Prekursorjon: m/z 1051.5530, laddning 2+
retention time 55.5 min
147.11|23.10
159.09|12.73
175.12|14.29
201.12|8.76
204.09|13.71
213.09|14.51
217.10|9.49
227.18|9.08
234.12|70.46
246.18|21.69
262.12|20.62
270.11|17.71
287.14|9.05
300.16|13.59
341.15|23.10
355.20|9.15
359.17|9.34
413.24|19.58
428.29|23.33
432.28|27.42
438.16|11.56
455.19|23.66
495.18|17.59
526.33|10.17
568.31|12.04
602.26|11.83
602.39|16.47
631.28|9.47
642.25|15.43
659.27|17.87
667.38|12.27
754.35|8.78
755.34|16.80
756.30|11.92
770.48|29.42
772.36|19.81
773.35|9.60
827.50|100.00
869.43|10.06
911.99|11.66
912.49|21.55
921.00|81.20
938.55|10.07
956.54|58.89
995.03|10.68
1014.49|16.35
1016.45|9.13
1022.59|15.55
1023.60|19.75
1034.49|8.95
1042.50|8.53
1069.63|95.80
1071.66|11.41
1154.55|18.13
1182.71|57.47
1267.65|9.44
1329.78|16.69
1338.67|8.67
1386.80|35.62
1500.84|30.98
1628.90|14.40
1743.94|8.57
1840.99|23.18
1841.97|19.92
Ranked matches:
1) NFPDGANGFILEGPAGLSVVK, 0.99
PTMs: none; Molecular formula: C96H148N24O29; Intensity explained: 69%; Bonds covered: 15 of 20; Residues the ladder does not order: N1-F2, G5-A6, P14-A15, G16-L17, S18-V19
Marked peaks: y_9 (827.50), y_11 (1069.63), y_19^2+ (921.00), a_2 (234.12), y_10 (956.54), y_12 (1182.71), y_14 (1386.80), y_15 (1500.84), y_8 (770.48), y_4 (432.28), internal-PDGAN (455.19), y_19 (1840.99), y_1 (147.11), internal-PDGA (341.15), y_2 (246.18), y_19-17^2+ (912.49), b_2 (262.12), internal-ILEG (413.24), internal-PDG (270.11), y_13 (1329.78), y_6 (602.39), internal-PD (213.09), y_17 (1628.90), internal-LEG (300.16), b_8-17 (756.30), b_6 (602.26), y_19-18^2+ (911.99), b_3 (359.17), b_10-17 (1016.45), internal-IL (227.18), internal-LS (201.12), y_18 (1743.94)

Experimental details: Enzyme: trypsin.